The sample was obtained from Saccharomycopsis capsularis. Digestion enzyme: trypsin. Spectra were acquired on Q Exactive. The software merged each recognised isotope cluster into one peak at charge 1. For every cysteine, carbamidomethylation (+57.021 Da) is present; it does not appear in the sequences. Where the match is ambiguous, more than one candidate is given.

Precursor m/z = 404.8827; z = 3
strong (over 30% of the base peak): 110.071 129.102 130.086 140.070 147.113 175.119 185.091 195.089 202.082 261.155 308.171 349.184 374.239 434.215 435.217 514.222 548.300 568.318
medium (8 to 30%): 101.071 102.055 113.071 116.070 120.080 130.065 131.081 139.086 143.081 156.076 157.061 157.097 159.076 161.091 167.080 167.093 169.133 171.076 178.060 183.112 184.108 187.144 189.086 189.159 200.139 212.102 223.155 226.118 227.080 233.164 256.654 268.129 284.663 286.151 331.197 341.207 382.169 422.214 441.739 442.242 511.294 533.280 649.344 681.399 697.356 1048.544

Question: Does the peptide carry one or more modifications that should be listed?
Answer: Nope.

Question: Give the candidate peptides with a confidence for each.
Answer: QTTSNIGHLNK (confidence 99%)

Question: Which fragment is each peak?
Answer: y1-H2O 129.102, immonium H 110.071, y5 568.318, b5-H2O 514.222, y1 147.113, int IGH 308.171, y1-NH3 130.086, y3 374.239, y2 261.155, a1 101.071, int NIGH 422.214, b2-H2O 212.102, y4 511.294, y8++ 441.739, y2++ 131.081, y5++ 284.663, y6 681.399, y6++ 341.207

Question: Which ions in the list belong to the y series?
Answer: y1, y2, y3, y4, y5, y6 and y8.

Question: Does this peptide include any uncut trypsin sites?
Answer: No site was missed.

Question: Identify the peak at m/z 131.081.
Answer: m/z 131.081 represents y2++, namely the last 2 residues (NK), charge 2+.

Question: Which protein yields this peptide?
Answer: Proteasome regulatory particle lid subunit (DASC09_020860, A0AAV5QJB0, Saccharomycopsis crataegensis), residues 178 to 188.